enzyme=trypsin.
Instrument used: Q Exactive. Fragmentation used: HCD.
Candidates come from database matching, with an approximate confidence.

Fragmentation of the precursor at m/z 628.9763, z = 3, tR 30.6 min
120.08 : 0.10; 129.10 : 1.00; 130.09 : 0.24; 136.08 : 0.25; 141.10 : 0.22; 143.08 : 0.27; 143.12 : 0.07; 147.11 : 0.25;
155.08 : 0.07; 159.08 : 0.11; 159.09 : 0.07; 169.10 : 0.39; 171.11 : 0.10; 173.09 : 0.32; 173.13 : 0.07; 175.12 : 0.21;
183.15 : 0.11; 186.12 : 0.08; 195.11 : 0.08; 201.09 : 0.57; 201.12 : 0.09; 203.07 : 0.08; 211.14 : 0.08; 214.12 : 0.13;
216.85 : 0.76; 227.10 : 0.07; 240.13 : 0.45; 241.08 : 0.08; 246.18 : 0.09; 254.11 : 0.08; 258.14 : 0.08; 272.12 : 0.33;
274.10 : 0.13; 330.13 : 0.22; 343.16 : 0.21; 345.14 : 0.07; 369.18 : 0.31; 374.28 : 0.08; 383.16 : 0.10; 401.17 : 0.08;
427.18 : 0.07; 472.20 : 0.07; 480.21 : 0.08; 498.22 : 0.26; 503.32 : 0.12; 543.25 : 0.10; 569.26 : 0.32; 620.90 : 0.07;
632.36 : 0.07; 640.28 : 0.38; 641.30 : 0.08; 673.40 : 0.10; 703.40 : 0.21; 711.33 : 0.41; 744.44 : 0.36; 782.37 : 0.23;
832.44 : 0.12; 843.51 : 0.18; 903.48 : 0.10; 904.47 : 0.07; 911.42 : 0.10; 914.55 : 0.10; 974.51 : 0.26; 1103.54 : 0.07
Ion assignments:
147.11: y1
246.18: y2
374.28: y3
503.32: y4
632.36: y5
703.40: y6
832.44: y7
903.48: y8
974.51: y9
1103.54: y10
169.10: b2
240.13: b3
369.18: b4
498.22: b5
569.26: b6
640.28: b7
711.33: b8
782.37: b9
911.42: b10
129.10: y1-18
130.09: y1-17
480.21: b5-18
141.10: a2
214.12: internal AAA
254.11: internal AAE-18
272.12: internal AAE
330.13: internal AEE
343.16: internal EAAA
401.17: internal AAEE
Match: PAAEEAAAAEAAEAEEKVK
Assignment confidence: near certain, 99%
Modified residues: none
Elemental formula: C79H129N21O32
Calculated mass: 1883.9113 Da
Mass error: -2.2 ppm
Explained intensity: 57%
Neutral mass: 1883.907 Da